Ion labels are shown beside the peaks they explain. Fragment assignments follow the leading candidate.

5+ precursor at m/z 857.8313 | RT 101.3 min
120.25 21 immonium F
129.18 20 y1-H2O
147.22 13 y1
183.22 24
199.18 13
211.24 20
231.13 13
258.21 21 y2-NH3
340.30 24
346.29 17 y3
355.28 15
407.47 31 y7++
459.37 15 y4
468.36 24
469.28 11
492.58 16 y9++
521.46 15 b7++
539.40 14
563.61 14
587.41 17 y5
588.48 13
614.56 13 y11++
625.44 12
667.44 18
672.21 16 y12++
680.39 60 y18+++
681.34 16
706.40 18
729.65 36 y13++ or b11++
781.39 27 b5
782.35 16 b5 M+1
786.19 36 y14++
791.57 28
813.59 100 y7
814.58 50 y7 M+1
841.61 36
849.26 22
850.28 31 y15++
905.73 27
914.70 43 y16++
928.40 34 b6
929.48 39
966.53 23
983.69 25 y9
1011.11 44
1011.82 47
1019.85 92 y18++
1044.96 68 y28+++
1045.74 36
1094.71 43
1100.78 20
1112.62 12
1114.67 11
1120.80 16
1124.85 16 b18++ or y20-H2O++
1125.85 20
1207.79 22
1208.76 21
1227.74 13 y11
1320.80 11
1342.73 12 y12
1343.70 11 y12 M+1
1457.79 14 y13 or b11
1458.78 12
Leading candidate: C[+305.0682]SEGVFLLTTTPRPVIVEPLEQLDDEDGLPEKLAQK
Confidence: probable, 85%
Runners-up: another sequence or form (outside chance, 15%)
Taxon: Homo sapiens
Residues whose order the peaks leave open: C1-V5, T9-E18, P19-L20, L23-D24, E26-D27, G28-L29, P30-E31, A34-Q35

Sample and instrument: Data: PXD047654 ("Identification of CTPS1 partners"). The specimen is from Homo sapiens. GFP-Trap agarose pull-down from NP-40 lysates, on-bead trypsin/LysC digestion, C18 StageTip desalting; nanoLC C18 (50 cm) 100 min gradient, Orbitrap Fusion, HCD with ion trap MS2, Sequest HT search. Experimental condition: strain: HEK293T; material: cells; extract: GFP-Trap immunoprecipitate, on-bead tryptic digest. Proteins were proteolysed with trypsin. Spectra from Orbitrap Fusion, fragmentation method HCD. Expect fragment mass errors of up to 0.5 m/z.